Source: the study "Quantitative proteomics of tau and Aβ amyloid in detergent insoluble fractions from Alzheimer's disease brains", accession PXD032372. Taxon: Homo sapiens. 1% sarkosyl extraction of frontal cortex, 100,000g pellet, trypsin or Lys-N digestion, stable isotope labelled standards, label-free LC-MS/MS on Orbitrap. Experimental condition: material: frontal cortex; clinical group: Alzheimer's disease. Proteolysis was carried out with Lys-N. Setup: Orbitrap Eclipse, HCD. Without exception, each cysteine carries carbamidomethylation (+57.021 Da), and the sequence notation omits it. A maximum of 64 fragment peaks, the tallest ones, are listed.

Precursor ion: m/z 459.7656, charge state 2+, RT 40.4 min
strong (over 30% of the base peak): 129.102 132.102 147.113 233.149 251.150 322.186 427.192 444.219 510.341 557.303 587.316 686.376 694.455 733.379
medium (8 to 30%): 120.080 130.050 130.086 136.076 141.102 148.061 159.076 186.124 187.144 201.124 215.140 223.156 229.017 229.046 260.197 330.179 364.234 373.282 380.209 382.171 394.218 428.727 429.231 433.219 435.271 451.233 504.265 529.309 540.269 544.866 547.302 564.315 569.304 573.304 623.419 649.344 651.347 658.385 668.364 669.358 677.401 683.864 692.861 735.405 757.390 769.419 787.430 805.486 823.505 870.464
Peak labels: 132.102 -> y1, 233.149 -> y2, 587.316 -> b6, 686.376 -> b7, 787.430 -> b8, 394.218 -> b8^2+, 215.140 -> y2-18, 569.304 -> b6-18, 669.358 -> b7-17, 769.419 -> b8-18, 658.385 -> a7
ID: KNISGSVTL (90%)
Modified residues: none
Formula: C39H71N11O14
Calculated monoisotopic mass: 917.5182 Da
Mass error: -1.7 ppm
Intensity explained: 24%
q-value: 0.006
Organism: Homo sapiens
Neutral mass: 917.517 Da
Likely interfering peptide: KGSGNLEAIHIIK/3 at m/z 460.60, with 147.113 -> y1, 186.124 -> b2, 260.197 -> y2, 330.179 -> b4, 373.282 -> y3, 444.219 -> b5, 510.341 -> y4, 557.303 -> b6, 623.419 -> y5, 823.505 -> y7, 870.464 -> b9